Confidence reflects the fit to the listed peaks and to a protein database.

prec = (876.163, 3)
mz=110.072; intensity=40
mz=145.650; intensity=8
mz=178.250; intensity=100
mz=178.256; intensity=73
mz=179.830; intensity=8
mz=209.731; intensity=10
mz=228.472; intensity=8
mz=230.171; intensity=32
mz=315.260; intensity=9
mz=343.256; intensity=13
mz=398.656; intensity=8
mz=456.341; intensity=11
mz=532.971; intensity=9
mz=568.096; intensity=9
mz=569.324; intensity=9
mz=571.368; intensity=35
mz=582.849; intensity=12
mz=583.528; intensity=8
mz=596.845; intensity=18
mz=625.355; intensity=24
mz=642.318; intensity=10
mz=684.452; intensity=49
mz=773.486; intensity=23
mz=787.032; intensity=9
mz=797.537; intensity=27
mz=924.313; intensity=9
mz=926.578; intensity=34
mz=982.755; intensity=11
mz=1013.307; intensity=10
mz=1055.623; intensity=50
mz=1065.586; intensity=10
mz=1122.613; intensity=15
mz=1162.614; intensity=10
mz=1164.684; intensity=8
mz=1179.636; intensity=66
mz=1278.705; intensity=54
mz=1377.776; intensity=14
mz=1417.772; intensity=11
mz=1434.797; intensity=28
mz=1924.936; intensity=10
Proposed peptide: [+229.1629]-LIDLLEEHGVVGGYEGSK[+229.1629]PR (prob. 0.99)
Modifications: a TMT 6/10/11-plex tag on the N-terminus and a TMT 6/10/11-plex tag on K18 | Chemical formula: C112[13C]8H194N28[15N]2O35 | Calculated monoisotopic mass: 2625.4532 Da | Explained intensity: 64% | Cleavages seen: 14 of 19 | Precursor neutral mass: 2625.467 Da | Order not fixed by the main ion series: Y14-E15, G16-R20
Identified fragments: 773.486 y5, 1065.586 y7, 1122.613 y8, 1179.636 y9, 1278.705 y10, 1377.776 y11, 1434.797 y12, 343.256 b1, 456.341 b2, 571.368 b3, 684.452 b4, 797.537 b5, 926.578 b6, 1055.623 b7, 596.845 b8(2+), 625.355 b9(2+), 1162.614 y9-NH3, 1417.772 y12-NH3, 315.260 a1, 110.072 imm. H, 230.171 intact tag

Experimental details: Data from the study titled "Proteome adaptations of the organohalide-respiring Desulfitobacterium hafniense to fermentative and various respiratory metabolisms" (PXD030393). Source organism: Desulfitobacterium hafniense DCB-2. Sample details: strain: DCB-2; material: cells; extract: OFF-Gel peptide fraction; fraction: 03. Enzyme: trypsin. The instrument was Orbitrap Fusion Lumos, and the fragmentation method was HCD.